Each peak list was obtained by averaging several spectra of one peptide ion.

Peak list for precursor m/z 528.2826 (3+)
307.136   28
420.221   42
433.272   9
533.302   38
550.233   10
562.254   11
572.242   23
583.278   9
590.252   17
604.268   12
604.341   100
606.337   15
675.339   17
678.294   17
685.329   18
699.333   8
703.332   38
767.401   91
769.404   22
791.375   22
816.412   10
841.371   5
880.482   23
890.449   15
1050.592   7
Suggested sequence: VMGGTSGILYAILC(+57.02)K
Reliability: confident
Also possible: nothing close
Mods: carbamidomethylation on C14
Elemental formula: C70H119N17O20S2
Theoretical neutral mass: 1581.8259 Da
Intensity explained: 76%
Explained peaks: 307.14 = y2, 420.22 = y3, 533.30 = y4, 562.25 = a7, 572.24 = b7-H2O, 590.25 = b7, 604.34 = y5, 675.34 = a8, 685.33 = b8-H2O, 703.33 = b8, 767.40 = y6, 816.41 = b9, 880.48 = y7, 1050.59 = y9

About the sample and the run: The sample is from Zea mays. Fragmented by CID.